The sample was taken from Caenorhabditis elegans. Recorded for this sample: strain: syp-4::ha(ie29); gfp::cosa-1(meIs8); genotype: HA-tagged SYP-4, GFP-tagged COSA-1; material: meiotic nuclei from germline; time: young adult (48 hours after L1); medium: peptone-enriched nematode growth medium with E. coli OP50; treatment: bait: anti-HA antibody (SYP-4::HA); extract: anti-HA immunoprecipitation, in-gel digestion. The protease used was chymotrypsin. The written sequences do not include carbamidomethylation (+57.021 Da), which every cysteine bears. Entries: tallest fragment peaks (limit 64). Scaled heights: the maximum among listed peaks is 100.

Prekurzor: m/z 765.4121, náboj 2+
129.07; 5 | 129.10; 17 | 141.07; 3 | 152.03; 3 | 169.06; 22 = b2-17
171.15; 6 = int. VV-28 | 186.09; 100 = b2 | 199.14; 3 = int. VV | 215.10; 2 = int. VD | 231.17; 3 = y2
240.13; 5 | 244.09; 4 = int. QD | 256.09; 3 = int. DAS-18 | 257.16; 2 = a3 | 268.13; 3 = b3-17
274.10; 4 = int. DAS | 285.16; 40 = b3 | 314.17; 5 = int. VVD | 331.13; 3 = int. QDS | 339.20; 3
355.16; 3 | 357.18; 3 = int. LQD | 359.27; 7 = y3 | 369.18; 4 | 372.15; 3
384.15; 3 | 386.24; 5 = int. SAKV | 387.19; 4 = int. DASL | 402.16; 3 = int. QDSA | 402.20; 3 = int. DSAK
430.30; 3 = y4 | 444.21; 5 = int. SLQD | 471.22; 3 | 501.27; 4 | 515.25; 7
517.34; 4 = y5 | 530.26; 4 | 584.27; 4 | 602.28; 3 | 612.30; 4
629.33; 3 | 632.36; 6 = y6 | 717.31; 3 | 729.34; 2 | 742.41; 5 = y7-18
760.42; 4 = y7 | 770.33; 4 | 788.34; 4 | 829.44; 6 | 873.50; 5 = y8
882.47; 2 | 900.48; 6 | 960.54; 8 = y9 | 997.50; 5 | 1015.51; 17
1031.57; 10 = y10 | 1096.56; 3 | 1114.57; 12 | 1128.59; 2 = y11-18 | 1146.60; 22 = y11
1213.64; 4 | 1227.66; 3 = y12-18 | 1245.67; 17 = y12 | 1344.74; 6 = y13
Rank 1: GQVVDASLQDSAKVL
Estimated probability: 99%
Explained intensity: 69% | Cleavages seen: 12 of 14 | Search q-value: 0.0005 | Taxon: Caenorhabditis elegans | Order not fixed by the main ion series: G1-Q2, V14-L15